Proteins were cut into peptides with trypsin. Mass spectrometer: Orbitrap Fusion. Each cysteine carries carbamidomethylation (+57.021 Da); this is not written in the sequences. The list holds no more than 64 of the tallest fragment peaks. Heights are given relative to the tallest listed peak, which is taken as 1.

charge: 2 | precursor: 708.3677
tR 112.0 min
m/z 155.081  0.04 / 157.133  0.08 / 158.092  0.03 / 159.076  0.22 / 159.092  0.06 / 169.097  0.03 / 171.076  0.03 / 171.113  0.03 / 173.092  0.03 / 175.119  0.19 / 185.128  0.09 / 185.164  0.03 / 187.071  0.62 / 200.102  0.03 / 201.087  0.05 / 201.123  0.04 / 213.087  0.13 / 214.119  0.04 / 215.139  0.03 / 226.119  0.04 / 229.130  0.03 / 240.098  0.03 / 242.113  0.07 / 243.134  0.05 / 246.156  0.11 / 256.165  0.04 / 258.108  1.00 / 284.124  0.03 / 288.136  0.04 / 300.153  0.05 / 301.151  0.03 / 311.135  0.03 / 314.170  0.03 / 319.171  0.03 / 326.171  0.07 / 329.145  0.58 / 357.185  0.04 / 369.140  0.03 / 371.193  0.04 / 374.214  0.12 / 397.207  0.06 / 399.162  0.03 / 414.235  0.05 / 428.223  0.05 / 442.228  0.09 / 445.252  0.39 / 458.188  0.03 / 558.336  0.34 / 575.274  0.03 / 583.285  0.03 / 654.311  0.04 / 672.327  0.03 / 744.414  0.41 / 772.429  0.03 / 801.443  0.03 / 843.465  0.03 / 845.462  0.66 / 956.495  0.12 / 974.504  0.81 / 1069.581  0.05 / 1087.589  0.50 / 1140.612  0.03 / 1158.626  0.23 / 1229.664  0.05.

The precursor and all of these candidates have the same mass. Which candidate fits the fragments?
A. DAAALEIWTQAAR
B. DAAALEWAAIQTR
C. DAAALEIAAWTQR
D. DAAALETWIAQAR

D, sequence DAAALETWIAQAR. A count of matched b and y ions gives 12 for A, 10 for B, 10 for C and 15 for D.

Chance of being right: 0.99
Peaks accounted for: AL-CO internal 157.133; y1-NH3 158.092; a2 159.076; imm. W 159.092; y1 175.119; AL internal 185.128; b2 187.071; AQ internal 200.102; AAA internal 214.119; LE-CO internal 215.139; y2-NH3 229.130; b3-H2O 240.098; LE internal 243.134; y2 246.156; AAL internal 256.165; b3 258.108; TW internal 288.136; a4 301.151; b4-H2O 311.135; ALE internal 314.170; b4 329.145; y3-NH3 357.185; y3 374.214; a5 414.235; y4-NH3 428.223; b5 442.228; y4 445.252; y5 558.336; b7-H2O 654.311; y6 744.414; y7 845.462; y8-H2O 956.495; y8 974.504; y9-H2O 1069.581; y9 1087.589; y10-H2O 1140.612; y10 1158.626; y11 1229.664